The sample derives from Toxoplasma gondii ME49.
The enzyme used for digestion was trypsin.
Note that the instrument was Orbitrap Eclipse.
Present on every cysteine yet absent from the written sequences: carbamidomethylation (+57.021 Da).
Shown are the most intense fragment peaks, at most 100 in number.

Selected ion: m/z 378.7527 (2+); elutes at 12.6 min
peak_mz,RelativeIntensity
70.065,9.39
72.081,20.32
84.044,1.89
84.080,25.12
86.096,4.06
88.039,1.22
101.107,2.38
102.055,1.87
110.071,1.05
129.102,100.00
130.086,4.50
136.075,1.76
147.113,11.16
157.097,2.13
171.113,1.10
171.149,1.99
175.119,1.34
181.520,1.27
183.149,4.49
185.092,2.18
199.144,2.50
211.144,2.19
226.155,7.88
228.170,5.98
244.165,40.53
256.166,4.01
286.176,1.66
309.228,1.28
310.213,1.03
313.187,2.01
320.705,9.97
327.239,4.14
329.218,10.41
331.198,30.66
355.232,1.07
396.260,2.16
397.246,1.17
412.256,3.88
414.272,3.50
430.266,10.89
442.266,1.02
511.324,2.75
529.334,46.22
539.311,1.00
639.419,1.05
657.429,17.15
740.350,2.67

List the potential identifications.
* VKVVSPK - secure, 99%

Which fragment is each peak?
y1 (147.113), y2 (244.165), y3 (331.198), y4 (430.266), y5 (529.334), y6 (657.429), y6++ (329.218), b2 (228.170), b3 (327.239), y1-H2O (129.102), y1-NH3 (130.086), y2-H2O (226.155), y3-H2O (313.187), y4-H2O (412.256), y5-H2O (511.324), y5-H2O++ (256.166), y6-H2O (639.419), y6-NH3++ (320.705), b2-NH3 (211.144), b3-H2O (309.228), b3-NH3 (310.213), SP-CO internal (157.097), VV-CO internal (171.149), SP internal (185.092), VV internal (199.144), VVS internal (286.176), KVVS internal (414.272), imm(P) (70.065), imm(V) (72.081), imm(K-NH3) (84.080), imm(K) (101.107)

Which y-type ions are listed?
y1, y2, y3, y4, y5 and y6.

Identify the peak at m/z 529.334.
It is y5 at m/z 529.334: the last 5 residues (VVSPK), charge 1+.

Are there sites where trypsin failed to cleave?
n = 1; after K2.